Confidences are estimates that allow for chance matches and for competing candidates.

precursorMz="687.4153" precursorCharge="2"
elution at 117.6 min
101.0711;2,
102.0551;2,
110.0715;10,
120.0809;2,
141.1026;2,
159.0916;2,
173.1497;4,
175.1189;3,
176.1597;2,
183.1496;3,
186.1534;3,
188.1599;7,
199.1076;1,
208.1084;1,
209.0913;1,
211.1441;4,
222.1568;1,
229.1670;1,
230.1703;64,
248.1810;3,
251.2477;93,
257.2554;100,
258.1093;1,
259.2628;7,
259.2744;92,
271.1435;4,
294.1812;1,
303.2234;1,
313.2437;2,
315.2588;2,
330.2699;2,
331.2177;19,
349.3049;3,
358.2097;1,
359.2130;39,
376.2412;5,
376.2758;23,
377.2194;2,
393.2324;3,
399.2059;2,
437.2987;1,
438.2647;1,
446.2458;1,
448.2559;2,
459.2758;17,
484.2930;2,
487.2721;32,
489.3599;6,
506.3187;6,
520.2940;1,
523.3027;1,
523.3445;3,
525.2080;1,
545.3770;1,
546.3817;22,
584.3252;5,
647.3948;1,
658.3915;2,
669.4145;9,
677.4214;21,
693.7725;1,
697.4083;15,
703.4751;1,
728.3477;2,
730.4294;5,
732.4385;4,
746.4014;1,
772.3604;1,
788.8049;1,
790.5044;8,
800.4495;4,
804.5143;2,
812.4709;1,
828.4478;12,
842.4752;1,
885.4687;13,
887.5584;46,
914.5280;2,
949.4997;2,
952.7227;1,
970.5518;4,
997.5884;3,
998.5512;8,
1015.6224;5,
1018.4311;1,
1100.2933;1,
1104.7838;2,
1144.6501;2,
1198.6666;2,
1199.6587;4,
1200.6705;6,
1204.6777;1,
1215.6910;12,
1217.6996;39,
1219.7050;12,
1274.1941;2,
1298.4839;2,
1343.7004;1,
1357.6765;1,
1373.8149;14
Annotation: 376.28 [y_1 +K[TMT6plex]]; 489.36 [y_2 +L]; 546.38 [y_3 +G]; 677.42 [y_4 +M]; 790.50 [y_5 +L]; 887.56 [y_6 +P]; 1015.62 [y_7 +Q]; 359.21 [b_1 +[TMT6plex]-E]; 487.27 [b_2 +Q]; 584.33 [b_3 +P]; 697.41 [b_4 +L]; 828.45 [b_5 +M]; 885.47 [b_6 +G]; 998.55 [b_7 +L]; 331.22 [a_1]; 459.28 [a_2]; 669.41 [a_4]; 800.45 [a_5]; 1373.81 [parent]; 399.21 [internal-PLMG]; 101.07 [Q immonium]; 102.06 [E immonium]; 230.17 [tag ion]
Peptide matches:
* [TMT6plex]-EQPLMGLK[TMT6plex]: 99%
Monoisotopic mass: 1372.8154 Da
Precursor error: +0.5 ppm
Explained intensity: 43%
Backbone bonds with an ion: 7 of 7
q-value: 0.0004
Protein match: Enkurin (Enkurin, N0E3X2)
Location: 95-102
Protein's organism: Mytilus galloprovincialis
Stretches of unproven order: none

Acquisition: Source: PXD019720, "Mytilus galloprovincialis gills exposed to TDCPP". Organism of origin: Mytilus galloprovincialis. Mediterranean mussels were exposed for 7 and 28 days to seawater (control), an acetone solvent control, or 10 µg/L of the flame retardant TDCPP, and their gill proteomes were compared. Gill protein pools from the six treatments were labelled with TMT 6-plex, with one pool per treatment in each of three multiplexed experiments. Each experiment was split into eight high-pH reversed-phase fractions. Recorded for this sample: run type: fraction series; material: gills; mixed conditions: control, solvent control (acetone) and TDCPP 10 µg/L at 7 and 28 days; extract: high pH reversed-phase peptide fraction; fraction: fraction 5. The digestion used trypsin. The measurements were made on LTQ Orbitrap Elite.